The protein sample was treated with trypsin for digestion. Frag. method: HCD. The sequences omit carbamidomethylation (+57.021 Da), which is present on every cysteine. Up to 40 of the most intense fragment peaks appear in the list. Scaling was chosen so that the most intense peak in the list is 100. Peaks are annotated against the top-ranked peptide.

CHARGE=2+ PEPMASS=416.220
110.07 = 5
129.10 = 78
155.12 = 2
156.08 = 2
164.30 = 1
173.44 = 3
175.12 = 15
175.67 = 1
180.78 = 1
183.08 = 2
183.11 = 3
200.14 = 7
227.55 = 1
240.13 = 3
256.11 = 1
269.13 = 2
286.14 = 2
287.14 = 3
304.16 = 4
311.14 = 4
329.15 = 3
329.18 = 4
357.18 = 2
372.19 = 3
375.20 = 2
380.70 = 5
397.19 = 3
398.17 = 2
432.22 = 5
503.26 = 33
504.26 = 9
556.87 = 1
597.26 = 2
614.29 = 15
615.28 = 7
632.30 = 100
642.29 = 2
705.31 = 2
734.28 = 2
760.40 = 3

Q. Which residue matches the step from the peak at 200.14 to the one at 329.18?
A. Peak-to-peak difference 129.04; matches glutamate (E), residue mass 129.04.

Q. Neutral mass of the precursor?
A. Take the m/z, subtract 1.00728, multiply what remains by 2, and you get 830.425 Da.

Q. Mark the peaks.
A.
| m/z | ion |
|---|---|
| 175.12 | y1 |
| 183.11 | b2-NH3 |
| 200.14 | b2 |
| 287.14 | y2-NH3 |
| 304.16 | y2 |
| 311.14 | int. EAQ-H2O |
| 329.15 | int. EAQ |
| 329.18 | b3 |
| 372.19 | y6-NH3++ |
| 380.70 | y6++ |
| 432.22 | y3 |
| 503.26 | y4 |
| 614.29 | y5-H2O |
| 615.28 | y5-NH3 |
| 632.30 | y5 |
| 760.40 | y6 |

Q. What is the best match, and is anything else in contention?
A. AKEAQER (confidence 0.99)

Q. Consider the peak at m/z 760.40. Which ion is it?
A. m/z 760.40 is assigned as y6, that is, the last 6 residues (KEAQER), charge 1+.

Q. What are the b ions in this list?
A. b2 and b3.

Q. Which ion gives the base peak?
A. m/z 632.30 corresponds to y5, i.e. the last 5 residues (EAQER), charge 1+.